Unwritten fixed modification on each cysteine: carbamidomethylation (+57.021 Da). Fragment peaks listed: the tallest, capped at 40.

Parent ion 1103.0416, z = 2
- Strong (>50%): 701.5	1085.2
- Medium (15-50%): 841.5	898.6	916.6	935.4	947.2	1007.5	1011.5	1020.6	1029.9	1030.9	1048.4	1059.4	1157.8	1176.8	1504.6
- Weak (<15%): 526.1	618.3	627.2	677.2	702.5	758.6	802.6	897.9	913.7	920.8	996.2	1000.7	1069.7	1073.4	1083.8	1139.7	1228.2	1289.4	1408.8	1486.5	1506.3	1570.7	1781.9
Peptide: (ac)-FGQAATMEGIGAIGGTPPAFNR 40% / something unlisted 60%
Precursor neutral mass: 2204.069 Da
Peak identities:
* 701.5 = y6
* 802.6 = y7
* 916.6 = y9
* 1029.9 = y10
* 1157.8 = y12
* 618.3 = b6
* 935.4 = b9
* 1048.4 = b10
* 1176.8 = b12
* 1504.6 = b16
* 841.5 = y8-H2O
* 898.6 = y9-H2O
* 1083.8 = y11-NH3
* 1139.7 = y12-H2O
* 627.2 = y13-H2O^2
* 1570.7 = y16-NH3
* 1020.6 = a10
* 702.5 = y6 13C

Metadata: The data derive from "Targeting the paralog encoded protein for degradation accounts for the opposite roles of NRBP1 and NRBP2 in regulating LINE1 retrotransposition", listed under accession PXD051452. organism=Homo sapiens. Sample conditions: strain: MCF-7; material: cells; extract: immunoprecipitate, in-gel trypsin digest. Peptides were generated by digestion with trypsin. Fragment masses are of low resolution, good to about 0.5 m/z.